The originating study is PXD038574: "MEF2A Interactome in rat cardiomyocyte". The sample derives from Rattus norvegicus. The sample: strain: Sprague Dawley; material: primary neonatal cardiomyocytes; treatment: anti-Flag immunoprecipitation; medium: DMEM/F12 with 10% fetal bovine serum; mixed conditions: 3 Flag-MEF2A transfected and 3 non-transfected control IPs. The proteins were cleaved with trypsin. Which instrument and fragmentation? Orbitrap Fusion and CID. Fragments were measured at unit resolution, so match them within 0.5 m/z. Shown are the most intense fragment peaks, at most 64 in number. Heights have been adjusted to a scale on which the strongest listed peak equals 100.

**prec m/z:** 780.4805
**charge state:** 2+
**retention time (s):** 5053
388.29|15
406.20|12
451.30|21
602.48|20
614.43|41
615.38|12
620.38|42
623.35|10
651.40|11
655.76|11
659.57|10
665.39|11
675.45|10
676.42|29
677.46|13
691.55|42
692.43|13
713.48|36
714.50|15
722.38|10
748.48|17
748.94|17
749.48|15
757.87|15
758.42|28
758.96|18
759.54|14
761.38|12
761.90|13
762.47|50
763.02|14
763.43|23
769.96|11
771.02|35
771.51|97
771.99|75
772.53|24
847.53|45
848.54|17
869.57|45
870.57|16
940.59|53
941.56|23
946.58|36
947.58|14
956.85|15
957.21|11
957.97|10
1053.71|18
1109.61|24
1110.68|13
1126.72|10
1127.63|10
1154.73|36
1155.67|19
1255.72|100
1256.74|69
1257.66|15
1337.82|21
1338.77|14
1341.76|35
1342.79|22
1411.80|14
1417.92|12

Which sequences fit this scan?
  (itraq8)-TTIAGVVYK(itraq8) (0.99)

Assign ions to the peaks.
406.20	b1
451.30	y1
602.48	b3-H2O
614.43	y2
615.38	y2 13C
620.38	b3
691.55	b4
692.43	b4 13C
713.48	y3
714.50	y3 13C
748.48	b5
771.51	precursor-H2O(2+)
847.53	b6
848.54	b6 13C
869.57	y5
870.57	y5 13C
940.59	y6
941.56	y6 13C
946.58	b7
947.58	b7 13C
1053.71	y7
1109.61	b8
1110.68	b8 13C
1154.73	y8
1155.67	y8 13C

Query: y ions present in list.
y1, y2, y3, y5, y6, y7 and y8.

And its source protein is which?
Proteasome subunit beta type-7 (Psmb7, Q9JHW0), residues 44 to 52.

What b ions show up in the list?
b1, b3, b4, b5, b6, b7 and b8.

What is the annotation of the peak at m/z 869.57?
The peak at m/z 869.57 belongs to y5, i.e. the last 5 residues (GVVYK), charge 1+.